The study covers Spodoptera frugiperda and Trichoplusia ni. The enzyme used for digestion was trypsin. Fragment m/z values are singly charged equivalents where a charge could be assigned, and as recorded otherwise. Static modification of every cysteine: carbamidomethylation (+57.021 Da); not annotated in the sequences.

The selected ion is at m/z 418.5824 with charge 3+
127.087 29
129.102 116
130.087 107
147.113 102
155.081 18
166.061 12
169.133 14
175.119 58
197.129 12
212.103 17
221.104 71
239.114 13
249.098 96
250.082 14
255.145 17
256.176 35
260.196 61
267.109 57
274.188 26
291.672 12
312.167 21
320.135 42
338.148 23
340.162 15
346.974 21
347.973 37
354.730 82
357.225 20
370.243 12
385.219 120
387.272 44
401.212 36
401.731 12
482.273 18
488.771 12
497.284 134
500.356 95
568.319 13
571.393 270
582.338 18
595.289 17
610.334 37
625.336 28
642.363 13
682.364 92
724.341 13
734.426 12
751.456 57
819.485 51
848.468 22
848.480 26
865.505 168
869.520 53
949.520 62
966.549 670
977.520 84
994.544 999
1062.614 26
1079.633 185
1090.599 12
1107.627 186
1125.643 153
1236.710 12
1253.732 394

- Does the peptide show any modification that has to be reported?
  No, none to report.

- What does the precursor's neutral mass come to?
  1252.725 Da, calculated as (m/z − 1.00728) × 3.

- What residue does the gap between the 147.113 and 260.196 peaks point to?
  Measured gap 113.083 versus residue mass 113.084: a match to leucine or isoleucine (L/I).

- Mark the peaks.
  m/z 129.102: y1-H2O
m/z 130.087: y1-NH3
m/z 147.113: y1
m/z 256.176: b2
m/z 260.196: y2
m/z 357.225: a3
m/z 385.219: b3
m/z 482.273: b4
m/z 488.771: b8-H2O++
m/z 610.334: internal PLRNE
m/z 734.426: b6-NH3
m/z 751.456: b6
m/z 848.468: b7-NH3
m/z 865.505: b7
m/z 869.520: y7
m/z 966.549: a8
m/z 977.520: b8-NH3
m/z 994.544: b8
m/z 1079.633: a9
m/z 1090.599: b9-NH3
m/z 1107.627: b9
m/z 1253.732: precursor

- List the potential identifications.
  RVEPLRNELK [very high, 99%]

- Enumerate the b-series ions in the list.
  b2, b3, b4, b6, b7, b8 and b9.

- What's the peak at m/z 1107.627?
  m/z 1107.627 corresponds to b9, i.e. the first 9 residues (RVEPLRNEL), charge 1+.

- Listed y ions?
  y1, y2 and y7.